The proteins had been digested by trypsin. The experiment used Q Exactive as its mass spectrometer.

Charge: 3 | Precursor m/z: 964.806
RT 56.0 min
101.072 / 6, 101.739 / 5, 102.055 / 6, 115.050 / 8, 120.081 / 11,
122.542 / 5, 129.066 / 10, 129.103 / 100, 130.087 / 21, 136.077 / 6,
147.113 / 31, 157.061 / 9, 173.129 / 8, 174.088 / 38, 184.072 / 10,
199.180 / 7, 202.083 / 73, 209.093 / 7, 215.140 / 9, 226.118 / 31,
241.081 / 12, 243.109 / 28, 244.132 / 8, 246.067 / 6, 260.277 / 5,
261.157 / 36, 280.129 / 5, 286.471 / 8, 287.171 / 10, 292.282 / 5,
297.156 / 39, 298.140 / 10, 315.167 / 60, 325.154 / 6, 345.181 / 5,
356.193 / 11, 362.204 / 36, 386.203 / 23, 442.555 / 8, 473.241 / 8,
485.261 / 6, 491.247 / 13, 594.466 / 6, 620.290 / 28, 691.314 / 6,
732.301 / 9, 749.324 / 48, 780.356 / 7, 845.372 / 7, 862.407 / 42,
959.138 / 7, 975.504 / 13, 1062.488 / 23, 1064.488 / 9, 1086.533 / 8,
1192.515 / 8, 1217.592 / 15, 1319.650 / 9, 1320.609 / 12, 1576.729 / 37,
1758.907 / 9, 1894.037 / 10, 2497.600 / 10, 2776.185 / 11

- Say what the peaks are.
  101.072 -> imm. Q, 102.055 -> imm. E, 129.103 -> y1-18, 130.087 -> y1-17, 136.077 -> imm. Y, 147.113 -> y1, 174.088 -> a2, 184.072 -> b2-18, 202.083 -> b2, 243.109 -> int. NQ, 244.132 -> y2-17, 261.157 -> y2, 287.171 -> a3, 297.156 -> b3-18, 298.140 -> b3-17, 315.167 -> b3, 345.181 -> y3-17, 356.193 -> int. NQL, 362.204 -> y3, 386.203 -> b4, 473.241 -> y4-18, 485.261 -> int. LIEE, 491.247 -> y4, 620.290 -> y5, 732.301 -> y6-17, 749.324 -> y6, 780.356 -> b13-17(2+), 862.407 -> y7, 959.138 -> precursor-17(3+), 975.504 -> y8, 1086.533 -> y9-17, 1217.592 -> y10, 1576.729 -> b13

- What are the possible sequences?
  NSLAQDYRDQQKEVNQLIEEETNK
Confidence: secure

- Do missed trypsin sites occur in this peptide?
  2, after R8 and K12.

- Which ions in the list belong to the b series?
  b2, b3, b4 and b13.

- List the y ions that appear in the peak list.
  y1, y2, y3, y4, y5, y6, y7, y8 and y10.

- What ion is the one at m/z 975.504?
  m/z 975.504 represents y8, namely the last 8 residues (LIEEETNK), charge 1+.